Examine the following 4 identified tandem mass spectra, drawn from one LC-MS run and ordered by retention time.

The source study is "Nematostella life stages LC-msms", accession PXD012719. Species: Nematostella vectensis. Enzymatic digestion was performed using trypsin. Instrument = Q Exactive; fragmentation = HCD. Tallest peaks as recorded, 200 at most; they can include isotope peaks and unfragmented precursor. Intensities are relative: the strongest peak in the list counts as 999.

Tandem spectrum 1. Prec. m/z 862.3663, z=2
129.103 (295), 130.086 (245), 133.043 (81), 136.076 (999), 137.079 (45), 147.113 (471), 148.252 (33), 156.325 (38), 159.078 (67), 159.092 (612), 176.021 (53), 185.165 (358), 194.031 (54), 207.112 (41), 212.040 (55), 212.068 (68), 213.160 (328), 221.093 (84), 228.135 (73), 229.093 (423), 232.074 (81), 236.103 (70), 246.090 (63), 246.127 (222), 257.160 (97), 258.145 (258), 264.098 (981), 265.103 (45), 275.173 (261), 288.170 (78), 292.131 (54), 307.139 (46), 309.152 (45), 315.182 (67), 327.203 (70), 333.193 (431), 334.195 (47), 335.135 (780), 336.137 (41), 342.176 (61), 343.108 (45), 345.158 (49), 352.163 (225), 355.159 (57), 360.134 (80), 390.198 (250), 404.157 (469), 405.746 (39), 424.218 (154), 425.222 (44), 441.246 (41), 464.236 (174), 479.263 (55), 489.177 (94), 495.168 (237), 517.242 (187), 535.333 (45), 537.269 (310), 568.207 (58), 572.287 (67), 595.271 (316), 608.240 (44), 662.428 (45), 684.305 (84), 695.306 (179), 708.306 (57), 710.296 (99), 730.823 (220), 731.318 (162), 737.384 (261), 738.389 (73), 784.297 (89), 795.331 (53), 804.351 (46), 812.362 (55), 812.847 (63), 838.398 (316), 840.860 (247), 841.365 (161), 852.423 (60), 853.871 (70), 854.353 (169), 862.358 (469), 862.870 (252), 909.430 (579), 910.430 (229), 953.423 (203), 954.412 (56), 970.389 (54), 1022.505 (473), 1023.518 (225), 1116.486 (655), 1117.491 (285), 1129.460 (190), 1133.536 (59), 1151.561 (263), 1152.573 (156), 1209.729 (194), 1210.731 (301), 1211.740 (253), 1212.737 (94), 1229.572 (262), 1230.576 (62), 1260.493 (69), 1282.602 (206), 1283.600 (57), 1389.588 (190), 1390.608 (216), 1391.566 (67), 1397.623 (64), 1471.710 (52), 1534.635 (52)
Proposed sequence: [+43.0058]-GYAC[+57.0215]IYDKDMMWK
Confidence in the match: probable
Labelled peaks: 147.11: y1; 333.19: y2; 464.24: y3; 595.27: y4; 710.30: y5; 838.40: y6; 953.42: y7; 1116.49: y8; 1229.57: y9; 1389.59: y10; 695.31: y10^2; 730.82: y11^2; 812.36: y12^2; 264.10: b2; 335.14: b3; 495.17: b4; 1129.46: b9; 1260.49: b10; 129.10: y1-H2O; 130.09: y1-NH3; 315.18: y2-H2O; 246.09: b2-H2O; 236.10: a2; 307.14: a3; 232.07: internal AC[+57.0215]; 345.16: internal AC[+57.0215]I; 133.04: imm(C(cam)); 136.08: imm(Y); 159.09: imm(W); 137.08: imm(Y)+i; 265.10: b2+i; 334.20: y2+i; 336.14: b3+i; 1117.49: y8+i; 1230.58: y9+i

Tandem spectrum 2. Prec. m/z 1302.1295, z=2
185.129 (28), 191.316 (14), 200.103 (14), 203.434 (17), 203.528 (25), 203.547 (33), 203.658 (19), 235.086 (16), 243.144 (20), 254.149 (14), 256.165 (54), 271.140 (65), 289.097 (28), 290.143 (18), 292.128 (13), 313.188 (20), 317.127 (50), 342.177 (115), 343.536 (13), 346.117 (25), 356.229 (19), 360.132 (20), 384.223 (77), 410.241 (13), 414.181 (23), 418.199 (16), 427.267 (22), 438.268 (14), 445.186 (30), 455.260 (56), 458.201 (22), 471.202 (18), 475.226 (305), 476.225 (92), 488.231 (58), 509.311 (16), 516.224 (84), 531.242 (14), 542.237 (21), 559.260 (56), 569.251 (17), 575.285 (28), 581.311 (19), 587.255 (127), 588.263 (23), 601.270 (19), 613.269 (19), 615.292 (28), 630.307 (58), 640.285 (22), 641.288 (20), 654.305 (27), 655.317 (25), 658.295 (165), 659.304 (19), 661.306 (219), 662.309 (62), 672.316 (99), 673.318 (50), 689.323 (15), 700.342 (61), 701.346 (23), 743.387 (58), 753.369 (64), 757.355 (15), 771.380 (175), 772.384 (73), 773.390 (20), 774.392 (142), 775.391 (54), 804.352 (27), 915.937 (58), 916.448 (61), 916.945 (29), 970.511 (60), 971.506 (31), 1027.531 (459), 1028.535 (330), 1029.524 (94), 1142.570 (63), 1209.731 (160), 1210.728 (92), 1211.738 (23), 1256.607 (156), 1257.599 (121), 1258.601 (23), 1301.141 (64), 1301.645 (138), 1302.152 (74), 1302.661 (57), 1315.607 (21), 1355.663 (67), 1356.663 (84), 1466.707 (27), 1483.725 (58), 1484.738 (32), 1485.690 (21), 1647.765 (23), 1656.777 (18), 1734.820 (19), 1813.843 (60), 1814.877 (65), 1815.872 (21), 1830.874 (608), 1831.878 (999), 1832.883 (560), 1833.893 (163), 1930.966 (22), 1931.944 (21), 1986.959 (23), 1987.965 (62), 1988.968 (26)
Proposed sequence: AIAAGAC[+57.0215]GVPSYQVNDGPVLWGQDR selected as M+2
Confidence in the match: secure
Labelled peaks: 290.14: y2; 418.20: y3; 475.23: y4; 661.31: y5; 774.39: y6; 970.51: y8; 1027.53: y9; 1142.57: y10; 1256.61: y11; 1355.66: y12; 1483.73: y13; 1830.87: y16; 915.94: y16^2; 1986.96: y18; 185.13: b2; 256.17: b3; 384.22: b5; 455.26: b6; 615.29: b7; 672.32: b8; 771.38: b9; 458.20: y4-NH3; 757.36: y6-NH3; 1466.71: y13-NH3; 1813.84: y16-NH3; 654.31: b8-H2O; 753.37: b9-H2O; 356.23: a5; 427.27: a6; 743.39: a9; 200.10: internal AAG; 254.15: internal GVP; 271.14: internal AAGA; 289.10: internal GAC[+57.0215]; 292.13: internal YQ; 313.19: internal IAAG; 317.13: internal C[+57.0215]GV; 342.18: internal QVN; 346.12: internal GAC[+57.0215]G; 360.13: internal AGAC[+57.0215]; 414.18: internal C[+57.0215]GVP; 575.29: internal PSYQV; 689.32: internal PSYQVN; 476.23: y4+i; 662.31: y5+i; 673.32: b8+i; 772.38: b9+i; 773.39: b9+2i; 775.39: y6+i; 971.51: y8+i; 1028.54: y9+i; 1257.60: y11+i; 1258.60: y11+2i; 1356.66: y12+i; 1484.74: y13+i; 1831.88: y16+i; 1832.88: y16+2i; 1833.89: y16+3i; 1987.97: y18+i; 1988.97: y18+2i

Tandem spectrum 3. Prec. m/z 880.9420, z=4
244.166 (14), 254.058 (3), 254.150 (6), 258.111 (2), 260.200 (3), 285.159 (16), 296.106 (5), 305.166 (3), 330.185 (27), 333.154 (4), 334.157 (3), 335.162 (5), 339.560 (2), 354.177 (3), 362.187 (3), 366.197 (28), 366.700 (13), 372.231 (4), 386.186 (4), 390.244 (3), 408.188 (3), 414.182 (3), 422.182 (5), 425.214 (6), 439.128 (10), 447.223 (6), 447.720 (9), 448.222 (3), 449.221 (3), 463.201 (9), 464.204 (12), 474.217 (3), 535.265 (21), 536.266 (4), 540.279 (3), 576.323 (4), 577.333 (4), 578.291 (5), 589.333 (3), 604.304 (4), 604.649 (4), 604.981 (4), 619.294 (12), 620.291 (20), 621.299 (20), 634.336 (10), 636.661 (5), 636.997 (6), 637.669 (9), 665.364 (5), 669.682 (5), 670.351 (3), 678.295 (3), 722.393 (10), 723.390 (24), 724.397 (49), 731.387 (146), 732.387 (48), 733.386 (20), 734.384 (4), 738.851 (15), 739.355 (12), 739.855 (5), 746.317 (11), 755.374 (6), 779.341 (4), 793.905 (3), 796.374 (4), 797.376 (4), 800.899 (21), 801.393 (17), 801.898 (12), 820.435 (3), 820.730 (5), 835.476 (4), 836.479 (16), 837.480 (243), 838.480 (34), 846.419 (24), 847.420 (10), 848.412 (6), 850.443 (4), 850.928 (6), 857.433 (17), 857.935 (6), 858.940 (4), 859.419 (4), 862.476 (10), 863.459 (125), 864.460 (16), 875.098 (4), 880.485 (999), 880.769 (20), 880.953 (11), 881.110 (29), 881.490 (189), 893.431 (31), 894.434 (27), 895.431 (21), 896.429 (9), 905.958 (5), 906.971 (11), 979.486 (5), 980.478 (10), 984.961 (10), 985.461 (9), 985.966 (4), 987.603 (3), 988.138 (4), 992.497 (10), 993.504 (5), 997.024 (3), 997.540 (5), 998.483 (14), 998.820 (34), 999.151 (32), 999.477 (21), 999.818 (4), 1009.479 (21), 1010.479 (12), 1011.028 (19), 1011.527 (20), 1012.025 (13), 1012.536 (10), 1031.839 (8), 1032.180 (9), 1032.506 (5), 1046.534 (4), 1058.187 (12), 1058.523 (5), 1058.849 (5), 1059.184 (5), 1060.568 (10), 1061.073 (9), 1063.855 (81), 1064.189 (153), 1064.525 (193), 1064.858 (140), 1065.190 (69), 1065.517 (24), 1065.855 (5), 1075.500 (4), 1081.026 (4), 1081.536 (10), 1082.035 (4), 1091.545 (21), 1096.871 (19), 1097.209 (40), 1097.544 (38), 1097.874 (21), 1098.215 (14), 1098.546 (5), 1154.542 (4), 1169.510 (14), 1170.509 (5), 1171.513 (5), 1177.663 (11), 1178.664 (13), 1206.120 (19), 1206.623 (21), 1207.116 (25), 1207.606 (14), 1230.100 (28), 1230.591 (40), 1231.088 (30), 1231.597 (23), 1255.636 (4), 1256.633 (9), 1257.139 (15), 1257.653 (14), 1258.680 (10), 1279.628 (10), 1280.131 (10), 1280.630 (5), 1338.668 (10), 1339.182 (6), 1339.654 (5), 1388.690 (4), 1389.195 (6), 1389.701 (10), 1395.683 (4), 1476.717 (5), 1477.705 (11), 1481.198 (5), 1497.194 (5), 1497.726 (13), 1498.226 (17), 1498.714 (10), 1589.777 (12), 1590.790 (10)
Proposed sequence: MVVPVGC[+57.0215]TYTPLKDRPDLPPIC[+57.0215]YDPVLC[+57.0215]SR selected as M+2
Confidence in the match: secure
Labelled peaks: 422.18: y3; 535.27: y4; 634.34: y5; 731.39: y6; 366.20: y6^2; 846.42: y7; 1009.48: y8; 1169.51: y9; 1476.72: y12; 738.85: y12^2; 1589.78: y13; 979.49: y16^2; 1206.12: y20^2; 1256.63: y21^2; 1388.69: y23^2; 998.48: y25^3; 1063.86: y27^3; 1096.87: y28^3; 330.19: b3; 1255.64: b22^2; 850.44: b15-H2O^2; 850.93: b15-NH3^2; 254.15: internal PVG; 414.18: internal PVGC[+57.0215]; 439.13: internal C[+57.0215]YD; 678.30: internal PVGC[+57.0215]TY; 746.32: internal PPIC[+57.0215]YD; 366.70: y6^2+i; 536.27: y4+i; 732.39: y6+i; 733.39: y6+2i; 734.38: y6+3i; 739.36: y12^2+i; 739.86: y12^2+2i; 847.42: y7+i; 998.82: y25^3+i; 999.15: y25^3+2i; 999.48: y25^3+3i; 1010.48: y8+i; 1064.19: y27^3+i; 1064.53: y27^3+2i; 1064.86: y27^3+3i; 1097.21: y28^3+i; 1097.54: y28^3+2i; 1097.87: y28^3+3i; 1170.51: y9+i; 1171.51: y9+2i; 1206.62: y20^2+i; 1207.12: y20^2+2i; 1257.14: y21^2+i; 1389.20: y23^2+i; 1389.70: y23^2+2i; 1590.79: y13+i

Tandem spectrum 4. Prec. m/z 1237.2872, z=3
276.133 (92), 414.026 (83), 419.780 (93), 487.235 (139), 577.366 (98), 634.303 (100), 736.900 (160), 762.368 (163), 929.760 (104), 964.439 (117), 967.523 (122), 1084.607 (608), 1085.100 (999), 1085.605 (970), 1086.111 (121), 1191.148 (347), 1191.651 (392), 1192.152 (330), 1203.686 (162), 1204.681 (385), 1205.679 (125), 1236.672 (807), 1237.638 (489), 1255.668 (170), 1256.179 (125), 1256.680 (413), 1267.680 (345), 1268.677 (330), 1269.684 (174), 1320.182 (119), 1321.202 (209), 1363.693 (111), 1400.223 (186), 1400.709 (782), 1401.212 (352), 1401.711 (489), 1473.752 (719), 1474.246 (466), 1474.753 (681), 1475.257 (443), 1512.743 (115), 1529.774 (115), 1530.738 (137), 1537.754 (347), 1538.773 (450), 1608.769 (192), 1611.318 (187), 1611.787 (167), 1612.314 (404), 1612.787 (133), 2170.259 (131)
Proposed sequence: MLNQFQFC[+57.0215]EEGGVPLC[+57.0215]LVIGEKELEEGIVTLR selected as M+2
Confidence in the match: probable
Labelled peaks: 736.90: y13^2; 1084.61: y19^2; 1191.15: y22^2; 1255.67: y23^2; 1320.18: y24^2; 1400.22: y25^2; 1473.75: y26^2; 1537.75: y27^2; 1611.32: y28^2; 487.24: b4; 634.30: b5; 762.37: b6; 1085.10: y19^2+i; 1085.61: y19^2+2i; 1086.11: y19^2+3i; 1191.65: y22^2+i; 1192.15: y22^2+2i; 1256.18: y23^2+i; 1256.68: y23^2+2i; 1474.25: y26^2+i; 1474.75: y26^2+2i; 1475.26: y26^2+3i